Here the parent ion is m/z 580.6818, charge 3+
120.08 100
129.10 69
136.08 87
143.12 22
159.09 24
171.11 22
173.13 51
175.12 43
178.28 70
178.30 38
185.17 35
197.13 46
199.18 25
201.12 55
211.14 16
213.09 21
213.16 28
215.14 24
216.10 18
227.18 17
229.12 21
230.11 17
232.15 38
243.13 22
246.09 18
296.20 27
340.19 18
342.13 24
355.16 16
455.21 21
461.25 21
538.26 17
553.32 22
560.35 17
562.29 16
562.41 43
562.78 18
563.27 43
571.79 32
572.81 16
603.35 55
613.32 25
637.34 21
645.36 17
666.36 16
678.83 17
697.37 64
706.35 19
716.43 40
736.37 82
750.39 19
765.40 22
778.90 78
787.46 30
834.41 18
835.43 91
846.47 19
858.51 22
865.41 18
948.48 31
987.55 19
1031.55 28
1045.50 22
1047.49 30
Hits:
* SLLGVLGIEAALDSLIR (good)
Precursor error: +2.5 ppm
Intensity explained: 16%
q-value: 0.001
From protein: Centromere protein P (Cenpp, Q9CZ92)
Species: Mus musculus
Precursor neutral mass: 1739.024 Da
Interpreted peaks:
y1+	175.12
y5+	603.35
y6+	716.43
y7+	787.46
y8+	858.51
y9+	987.55
b2+	201.12
b3-H2O+	296.20
a2+	173.13

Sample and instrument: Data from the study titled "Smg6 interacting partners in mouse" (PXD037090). Source species: Mus musculus. Protease for the digest: trypsin. The fragmentation method was HCD, and the measurements were made on LTQ Orbitrap Elite.